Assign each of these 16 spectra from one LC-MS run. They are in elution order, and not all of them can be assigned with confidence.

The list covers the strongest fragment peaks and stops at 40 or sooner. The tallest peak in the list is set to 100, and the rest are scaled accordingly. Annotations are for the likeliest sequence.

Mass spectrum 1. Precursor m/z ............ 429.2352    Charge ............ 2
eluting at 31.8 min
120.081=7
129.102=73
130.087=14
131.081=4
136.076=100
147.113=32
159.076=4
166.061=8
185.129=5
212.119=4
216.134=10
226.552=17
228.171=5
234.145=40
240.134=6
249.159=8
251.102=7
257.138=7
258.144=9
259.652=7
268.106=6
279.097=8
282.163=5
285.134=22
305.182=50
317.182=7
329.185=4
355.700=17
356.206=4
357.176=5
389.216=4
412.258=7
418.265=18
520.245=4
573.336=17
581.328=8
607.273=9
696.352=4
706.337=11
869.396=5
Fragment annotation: 147.113 y1, 389.216 y3, 573.336 y5, 355.700 y6++, 285.134 b2, 129.102 y1-H2O, 130.087 y1-NH3, 258.144 y2-NH3, 257.138 a2, 120.081 immonium F
Best match: FHALNQK [highly likely, 95%]
Matched intensity: 35% | Residues the ladder does not order: A3-L4, N5-Q6

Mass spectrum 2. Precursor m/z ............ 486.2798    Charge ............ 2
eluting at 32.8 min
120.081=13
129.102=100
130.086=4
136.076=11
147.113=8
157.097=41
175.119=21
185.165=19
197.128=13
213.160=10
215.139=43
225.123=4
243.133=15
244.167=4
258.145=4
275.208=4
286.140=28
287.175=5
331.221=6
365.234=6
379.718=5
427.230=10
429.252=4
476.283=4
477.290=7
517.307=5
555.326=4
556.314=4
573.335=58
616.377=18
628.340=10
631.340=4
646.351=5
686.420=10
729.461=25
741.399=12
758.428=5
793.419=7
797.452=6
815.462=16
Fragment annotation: 147.113 y1, 275.208 y2, 476.283 y4, 573.335 y5, 287.175 y5++, 686.420 y6, 815.462 y7, 157.097 b2, 286.140 b3, 130.086 y1-NH3, 555.326 y5-H2O, 556.314 y5-NH3, 797.452 y7-H2O, 129.102 a2, 258.145 a3, 215.139 internal EI-CO, 225.123 internal EI-H2O, 243.133 internal EI, 427.230 internal PSNK
Best match: GVEIPSNKK [almost certain, 99%]
Matched intensity: 64% | Residues the ladder does not order: G1-V2, S6-N7

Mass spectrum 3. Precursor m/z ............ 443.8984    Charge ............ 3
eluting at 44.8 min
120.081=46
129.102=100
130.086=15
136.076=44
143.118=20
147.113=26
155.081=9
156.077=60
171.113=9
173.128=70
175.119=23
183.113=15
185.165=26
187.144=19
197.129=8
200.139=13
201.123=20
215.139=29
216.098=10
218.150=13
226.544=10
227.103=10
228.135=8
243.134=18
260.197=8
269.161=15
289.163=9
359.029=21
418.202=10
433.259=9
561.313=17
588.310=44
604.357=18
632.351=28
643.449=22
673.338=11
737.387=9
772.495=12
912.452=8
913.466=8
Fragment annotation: 156.077 y1, 269.161 y2, 216.098 a2, 136.076 immonium Y
Best match: NEGLKYNELIH [less likely, 35%]; alternatively PEWKVVDEEAK [less likely, 10%]
The evidence is split between these peptides.

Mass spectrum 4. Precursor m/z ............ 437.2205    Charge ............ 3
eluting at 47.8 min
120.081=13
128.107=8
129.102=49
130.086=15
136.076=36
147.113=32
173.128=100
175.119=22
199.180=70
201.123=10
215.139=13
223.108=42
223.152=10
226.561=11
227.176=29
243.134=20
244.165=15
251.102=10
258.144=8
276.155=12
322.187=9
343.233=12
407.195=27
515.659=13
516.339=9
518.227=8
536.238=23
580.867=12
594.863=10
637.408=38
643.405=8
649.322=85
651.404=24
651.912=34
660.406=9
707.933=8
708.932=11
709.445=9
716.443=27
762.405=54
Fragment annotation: 147.113 y1, 343.233 y3, 251.102 b2, 129.102 y1-H2O, 130.086 y1-NH3, 223.108 a2, 120.081 immonium F, 136.076 immonium Y
Best match: SYDYKFYPVK [about even, 40%]

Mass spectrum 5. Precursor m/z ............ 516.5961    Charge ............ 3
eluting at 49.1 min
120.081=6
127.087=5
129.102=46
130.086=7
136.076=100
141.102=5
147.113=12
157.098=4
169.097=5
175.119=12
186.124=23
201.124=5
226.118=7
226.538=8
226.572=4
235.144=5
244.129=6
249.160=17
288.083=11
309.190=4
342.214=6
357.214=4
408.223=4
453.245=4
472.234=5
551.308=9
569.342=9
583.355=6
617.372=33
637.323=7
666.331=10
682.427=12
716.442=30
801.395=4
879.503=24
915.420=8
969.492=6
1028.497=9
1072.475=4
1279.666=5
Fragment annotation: 147.113 y1, 408.223 y3, 637.323 y5, 915.420 y7, 1028.497 y8, 129.102 y1-H2O, 130.086 y1-NH3, 249.160 a2, 357.214 internal IDK, 120.081 immonium F, 136.076 immonium Y
Best match: YIDKLDYTQNFK [highly likely, 90%]
Matched intensity: 45% | Residues the ladder does not order: Y1-K4, D6-Y7, T8-Q9, N10-F11

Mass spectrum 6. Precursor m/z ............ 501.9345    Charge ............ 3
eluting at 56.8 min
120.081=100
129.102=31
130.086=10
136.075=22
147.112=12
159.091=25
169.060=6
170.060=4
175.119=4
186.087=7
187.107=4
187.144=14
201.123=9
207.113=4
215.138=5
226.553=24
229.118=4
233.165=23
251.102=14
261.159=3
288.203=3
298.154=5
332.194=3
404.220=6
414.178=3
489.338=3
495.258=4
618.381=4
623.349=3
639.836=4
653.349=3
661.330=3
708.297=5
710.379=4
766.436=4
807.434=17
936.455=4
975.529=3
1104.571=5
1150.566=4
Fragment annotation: 147.112 y1, 489.338 y4, 618.381 y5, 975.529 y8, 1104.571 y9, 186.087 b2, 129.102 y1-H2O, 130.086 y1-NH3, 169.060 b2-NH3
Best match: GQTIEDEIETLKK [highly likely, 90%]
Matched intensity: 20% | Residues the ladder does not order: G1-Q2, T3-I4, D6-I8, T10-K12

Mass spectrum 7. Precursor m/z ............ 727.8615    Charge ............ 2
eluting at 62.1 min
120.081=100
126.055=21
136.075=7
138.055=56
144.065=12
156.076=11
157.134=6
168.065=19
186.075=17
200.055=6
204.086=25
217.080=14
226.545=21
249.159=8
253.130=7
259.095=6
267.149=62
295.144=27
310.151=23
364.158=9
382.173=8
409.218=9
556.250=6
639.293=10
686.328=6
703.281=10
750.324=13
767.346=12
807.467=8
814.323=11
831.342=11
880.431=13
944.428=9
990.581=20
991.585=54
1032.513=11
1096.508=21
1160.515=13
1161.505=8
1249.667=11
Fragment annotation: 249.159 a2, 120.081 immonium F, 136.075 immonium Y
Best match: YIPGQAFTIDDSK [about even, 55%]

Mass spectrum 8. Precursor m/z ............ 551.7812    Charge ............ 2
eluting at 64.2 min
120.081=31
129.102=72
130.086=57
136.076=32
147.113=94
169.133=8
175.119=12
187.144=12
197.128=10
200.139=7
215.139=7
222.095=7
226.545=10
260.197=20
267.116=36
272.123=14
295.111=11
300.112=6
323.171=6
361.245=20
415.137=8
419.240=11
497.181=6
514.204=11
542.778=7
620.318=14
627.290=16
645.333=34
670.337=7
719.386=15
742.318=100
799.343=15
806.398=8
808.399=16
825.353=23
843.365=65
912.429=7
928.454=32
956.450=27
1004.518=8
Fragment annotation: 147.113 y1, 260.197 y2, 361.245 y3, 300.112 b2, 415.137 b3, 514.204 b4, 627.290 b5, 742.318 b6, 843.365 b7, 956.450 b8, 129.102 y1-H2O, 130.086 y1-NH3, 497.181 b4-NH3, 825.353 b7-H2O, 928.454 a8, 542.778 p-H2O++, 187.144 internal TL-CO, 197.128 internal TL-H2O, 215.139 internal TL
Best match: C[Pyro-carbamidomethyl]RDVLDTLK [more likely than not, 75%]

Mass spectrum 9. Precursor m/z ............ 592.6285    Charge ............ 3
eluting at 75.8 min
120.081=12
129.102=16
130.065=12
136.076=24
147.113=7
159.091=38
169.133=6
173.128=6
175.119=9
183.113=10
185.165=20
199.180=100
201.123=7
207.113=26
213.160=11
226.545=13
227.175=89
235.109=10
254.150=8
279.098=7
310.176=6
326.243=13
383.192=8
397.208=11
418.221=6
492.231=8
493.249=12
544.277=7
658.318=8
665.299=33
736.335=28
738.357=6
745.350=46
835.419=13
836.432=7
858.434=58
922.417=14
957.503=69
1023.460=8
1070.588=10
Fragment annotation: 175.119 y1, 493.249 y3, 665.299 y5, 736.335 y6, 922.417 y7, 1023.460 y8, 201.123 b2, 183.113 b2-H2O, 254.150 b3-H2O, 173.128 a2, 383.192 internal PVGE, 159.091 immonium W
Best match: LSAPVGEVTWAGDW[Trp->Kynurenin]QR [about even, 40%]

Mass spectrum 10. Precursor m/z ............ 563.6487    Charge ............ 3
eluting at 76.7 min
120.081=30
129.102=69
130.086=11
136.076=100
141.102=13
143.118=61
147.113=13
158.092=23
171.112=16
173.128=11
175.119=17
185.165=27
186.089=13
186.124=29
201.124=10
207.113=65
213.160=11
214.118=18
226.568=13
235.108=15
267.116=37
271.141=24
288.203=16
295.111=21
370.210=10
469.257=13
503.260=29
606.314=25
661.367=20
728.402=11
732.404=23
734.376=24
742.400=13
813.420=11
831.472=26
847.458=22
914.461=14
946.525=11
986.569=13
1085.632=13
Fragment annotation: 175.119 y1, 469.257 y3, 606.314 y4, 734.376 y5, 847.458 y6, 946.525 y7, 186.089 b2, 742.400 b7, 158.092 a2, 120.081 immonium F
Best match: NASLKDIVIQHFFR as its M+1 isotope [almost certain, 99%]
Matched intensity: 20% | Residues the ladder does not order: N1-A2, S3-I7

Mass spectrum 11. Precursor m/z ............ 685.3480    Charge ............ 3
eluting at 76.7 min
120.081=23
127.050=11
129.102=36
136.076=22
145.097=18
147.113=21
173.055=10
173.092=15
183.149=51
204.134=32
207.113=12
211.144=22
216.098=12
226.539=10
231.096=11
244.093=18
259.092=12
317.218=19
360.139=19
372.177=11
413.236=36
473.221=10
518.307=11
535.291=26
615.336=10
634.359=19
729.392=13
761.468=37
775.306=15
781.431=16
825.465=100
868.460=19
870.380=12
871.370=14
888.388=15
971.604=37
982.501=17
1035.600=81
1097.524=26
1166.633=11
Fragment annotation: 147.113 y1, 615.336 y5, 825.465 y7, 413.236 y7++, 1035.600 y9, 518.307 y9++, 1166.633 y10, 173.092 b2, 775.306 b7, 888.388 b8, 129.102 y1-H2O, 761.468 y7-CH4SO, 971.604 y9-CH4SO, 870.380 b8-H2O, 871.370 b8-NH3, 145.097 a2, 360.139 internal ETE, 372.177 internal EEL, 473.221 internal TEEL
Best match: ATNETEELMPLPIM[Oxidation]LAHK [highly likely, 85%]
Matched intensity: 56% | Residues the ladder does not order: A1-T2, N3-E7, P10-L11, P12-I13, M14-H17

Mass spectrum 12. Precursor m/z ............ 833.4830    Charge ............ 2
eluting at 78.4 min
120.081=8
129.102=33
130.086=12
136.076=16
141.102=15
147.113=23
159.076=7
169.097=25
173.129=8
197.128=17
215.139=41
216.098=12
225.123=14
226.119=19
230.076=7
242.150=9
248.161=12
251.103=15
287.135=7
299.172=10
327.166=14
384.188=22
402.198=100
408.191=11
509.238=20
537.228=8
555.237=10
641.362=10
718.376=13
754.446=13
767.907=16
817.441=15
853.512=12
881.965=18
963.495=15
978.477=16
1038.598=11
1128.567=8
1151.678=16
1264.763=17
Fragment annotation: 402.198 y5, 641.362 b6, 754.446 b7, 853.512 b8, 1038.598 b10, 1151.678 b11, 1264.763 b12, 159.076 y2-H2O, 216.098 y3-H2O, 287.135 y4-H2O, 384.188 y5-H2O, 226.119 internal PAG, 299.172 internal GQL, 327.166 internal PAGT
Best match: GLKENVIVGQLIPAGTG [highly likely, 90%]
Matched intensity: 40% | Residues the ladder does not order: G1-V6, G9-Q10, P13-G17

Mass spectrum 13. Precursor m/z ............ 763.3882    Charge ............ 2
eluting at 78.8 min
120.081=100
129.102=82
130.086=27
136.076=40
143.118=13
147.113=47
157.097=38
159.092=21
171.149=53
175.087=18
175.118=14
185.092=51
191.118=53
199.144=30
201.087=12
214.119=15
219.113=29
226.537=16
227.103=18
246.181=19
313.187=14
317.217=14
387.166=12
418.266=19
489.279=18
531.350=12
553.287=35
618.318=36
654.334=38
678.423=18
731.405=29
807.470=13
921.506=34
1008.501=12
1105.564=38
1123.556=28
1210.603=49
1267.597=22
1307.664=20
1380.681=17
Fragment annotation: 147.113 y1, 246.181 y2, 317.217 y3, 418.266 y4, 531.350 y5, 678.423 y6, 807.470 y7, 921.506 y8, 1210.603 y10, 1307.664 y11, 654.334 y11++, 219.113 b2, 129.102 y1-H2O, 130.086 y1-NH3, 1105.564 y9-H2O, 553.287 y9-H2O++, 191.118 a2, 157.097 internal PS-CO, 185.092 internal PS, 387.166 internal PSW[Oxidation], 120.081 immonium F, 159.092 immonium W
Best match: FAPSW[Oxidation]NEFLTAVK [more likely than not, 75%]

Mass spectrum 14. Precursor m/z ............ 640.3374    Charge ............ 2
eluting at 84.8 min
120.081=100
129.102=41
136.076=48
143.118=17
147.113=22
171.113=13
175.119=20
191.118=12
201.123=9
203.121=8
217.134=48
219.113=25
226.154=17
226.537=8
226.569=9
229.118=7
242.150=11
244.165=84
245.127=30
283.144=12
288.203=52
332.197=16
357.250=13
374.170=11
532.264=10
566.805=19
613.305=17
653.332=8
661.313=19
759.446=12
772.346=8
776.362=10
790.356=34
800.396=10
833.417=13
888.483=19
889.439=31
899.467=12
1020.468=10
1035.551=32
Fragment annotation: 147.113 y1, 244.165 y2, 357.250 y3, 759.446 y6, 888.483 y7, 1035.551 y8, 566.805 y9++, 245.127 b2, 129.102 y1-H2O, 226.154 y2-H2O, 217.134 a2, 374.170 internal PFE, 776.362 internal PFETW[Oxidation]V, 120.081 immonium F
Best match: FPFETW[Oxidation]VLPK [more likely than not, 70%]

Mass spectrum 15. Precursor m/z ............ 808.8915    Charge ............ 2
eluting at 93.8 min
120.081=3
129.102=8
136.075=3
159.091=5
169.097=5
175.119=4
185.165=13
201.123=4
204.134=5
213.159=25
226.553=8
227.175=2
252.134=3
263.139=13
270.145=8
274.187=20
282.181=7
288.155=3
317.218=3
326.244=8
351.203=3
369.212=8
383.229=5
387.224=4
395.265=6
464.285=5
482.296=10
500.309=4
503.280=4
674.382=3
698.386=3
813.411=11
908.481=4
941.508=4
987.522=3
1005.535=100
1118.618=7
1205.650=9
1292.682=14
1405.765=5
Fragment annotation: 263.139 y2, 201.123 a2, 120.081 immonium F, 136.075 immonium Y
Best match: DLPYHPLSISC[Carbamidomethyl]APF [about even, 50%]

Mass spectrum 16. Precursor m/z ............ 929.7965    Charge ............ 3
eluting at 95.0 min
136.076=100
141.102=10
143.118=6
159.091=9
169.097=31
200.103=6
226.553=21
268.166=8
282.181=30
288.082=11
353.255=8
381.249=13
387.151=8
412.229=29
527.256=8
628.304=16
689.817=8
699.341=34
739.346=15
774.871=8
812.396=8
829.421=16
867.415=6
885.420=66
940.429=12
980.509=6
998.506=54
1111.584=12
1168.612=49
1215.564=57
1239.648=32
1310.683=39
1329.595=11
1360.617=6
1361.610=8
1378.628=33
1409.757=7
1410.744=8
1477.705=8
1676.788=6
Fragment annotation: 412.229 y4, 527.256 y5, 628.304 y6, 699.341 y7, 885.420 y8, 998.506 y9, 1111.584 y10, 1168.612 y11, 1239.648 y12, 1310.683 y13, 1409.757 y14, 169.097 b2, 282.181 b3, 381.249 b4, 829.421 b9, 1215.564 b13, 1378.628 b14, 1477.705 b15, 1676.788 b18, 867.415 y8-H2O, 812.396 b9-NH3, 1360.617 b14-H2O, 1361.610 b14-NH3, 141.102 a2, 353.255 a4, 200.103 internal AAG, 288.082 internal GDD, 387.151 internal VGDD, 136.076 immonium Y, 159.091 immonium W
Best match: PALVGGNGYVGDDYVAAGIIWATDHGAK [almost certain, 99%]
Matched intensity: 88% | Residues the ladder does not order: P1-A2, G5-Y9, V10-D13, H25-K28

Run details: The sample derives from Fervidobacterium pennivorans DSM 9078. Sample conditions: strain: DSM 9078; genome: CP003260. Proteolysis: trypsin. The data come from Orbitrap Exploris 480.